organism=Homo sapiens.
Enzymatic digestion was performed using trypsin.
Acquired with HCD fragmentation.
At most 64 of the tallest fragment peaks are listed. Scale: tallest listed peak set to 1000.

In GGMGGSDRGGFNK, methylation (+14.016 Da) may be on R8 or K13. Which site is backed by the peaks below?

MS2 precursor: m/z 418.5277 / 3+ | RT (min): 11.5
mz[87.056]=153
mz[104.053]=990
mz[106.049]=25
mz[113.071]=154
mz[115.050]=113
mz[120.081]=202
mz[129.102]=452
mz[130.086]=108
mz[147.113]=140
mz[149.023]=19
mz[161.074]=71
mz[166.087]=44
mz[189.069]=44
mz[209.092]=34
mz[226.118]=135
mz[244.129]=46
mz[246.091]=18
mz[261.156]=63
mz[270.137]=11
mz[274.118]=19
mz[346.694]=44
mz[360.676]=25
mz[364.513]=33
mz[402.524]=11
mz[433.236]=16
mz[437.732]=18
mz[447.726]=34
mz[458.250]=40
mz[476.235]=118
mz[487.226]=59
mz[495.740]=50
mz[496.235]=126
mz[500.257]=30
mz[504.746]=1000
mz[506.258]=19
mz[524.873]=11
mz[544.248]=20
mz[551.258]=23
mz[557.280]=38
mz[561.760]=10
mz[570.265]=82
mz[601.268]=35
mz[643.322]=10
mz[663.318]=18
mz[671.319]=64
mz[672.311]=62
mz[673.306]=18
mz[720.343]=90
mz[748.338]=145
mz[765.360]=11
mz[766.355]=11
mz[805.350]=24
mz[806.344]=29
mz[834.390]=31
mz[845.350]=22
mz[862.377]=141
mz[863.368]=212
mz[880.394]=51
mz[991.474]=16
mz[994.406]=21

The modification is assigned to R8: GGMGGSDR(me)GGFNK. Ion evidence (y1 at 147.113 and y2 at 261.156) fits R8, not K13.

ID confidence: firm
Labelled peaks: 87.06 a2, 104.05 imm. M, 115.05 b2, 120.08 imm. F, 129.10 y1-H2O, 130.09 y1-NH3, 147.11 y1, 161.07 int GM-CO, 189.07 int GM, 244.13 y2-NH3, 246.09 b3, 261.16 y2, 346.69 y6^2+, 447.73 y8^2+, 476.24 y9^2+, 495.74 y10-H2O^2+, 496.24 y10-NH3^2+, 504.75 y10^2+, 570.27 y11^2+